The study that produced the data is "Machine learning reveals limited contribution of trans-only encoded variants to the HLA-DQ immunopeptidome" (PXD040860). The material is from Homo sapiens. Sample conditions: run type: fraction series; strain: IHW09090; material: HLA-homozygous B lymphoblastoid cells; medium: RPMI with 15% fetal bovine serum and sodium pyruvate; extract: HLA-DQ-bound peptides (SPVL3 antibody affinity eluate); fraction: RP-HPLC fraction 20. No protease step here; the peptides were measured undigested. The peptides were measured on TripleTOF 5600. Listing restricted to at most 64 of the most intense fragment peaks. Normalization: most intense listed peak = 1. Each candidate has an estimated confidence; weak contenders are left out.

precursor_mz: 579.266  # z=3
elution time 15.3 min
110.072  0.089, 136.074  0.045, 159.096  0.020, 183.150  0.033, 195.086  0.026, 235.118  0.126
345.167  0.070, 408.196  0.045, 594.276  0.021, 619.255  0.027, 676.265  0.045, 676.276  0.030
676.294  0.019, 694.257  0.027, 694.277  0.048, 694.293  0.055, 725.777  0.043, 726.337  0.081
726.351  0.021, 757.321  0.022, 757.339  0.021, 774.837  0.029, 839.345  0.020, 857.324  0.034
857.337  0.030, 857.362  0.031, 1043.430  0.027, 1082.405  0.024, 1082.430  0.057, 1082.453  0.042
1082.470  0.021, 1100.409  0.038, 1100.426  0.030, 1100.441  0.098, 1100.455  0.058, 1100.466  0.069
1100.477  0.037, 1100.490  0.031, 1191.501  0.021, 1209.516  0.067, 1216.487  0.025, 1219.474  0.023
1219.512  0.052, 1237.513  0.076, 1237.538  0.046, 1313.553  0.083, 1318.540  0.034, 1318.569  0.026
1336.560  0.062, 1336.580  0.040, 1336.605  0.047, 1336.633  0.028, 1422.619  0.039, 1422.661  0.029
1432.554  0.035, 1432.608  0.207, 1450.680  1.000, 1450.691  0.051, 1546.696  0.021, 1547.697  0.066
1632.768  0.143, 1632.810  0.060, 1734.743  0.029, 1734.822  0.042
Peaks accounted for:
- b(2), 235.118
- b(6), 694.277
- b(7), 857.337
- b(8), 1043.430
- b(9), 1100.441
- b(10), 1237.513
- b(10)^2, 619.255
- b(11), 1336.580
- b(13), 1547.697
- b(3)-18, 345.167
- b(6)-18, 676.265
- b(7)-18, 839.345
- b(9)-18, 1082.430
- b(10)-18, 1219.474
- b(11)-18, 1318.569
- b(12)-18, 1432.608
- a(10), 1209.516
- internal-GHVN, 408.196
- imm. H, 110.072
- imm. Y, 136.074
Interpretation: HPQSEDYWGHVNPIG
Reliability: high, 99%
Modifications: none; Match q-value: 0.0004; Organism: Homo sapiens; Measured neutral mass: 1734.776 Da; Order not fixed by the main ion series: H1-P2, Q3-D6, N12-P13, I14-G15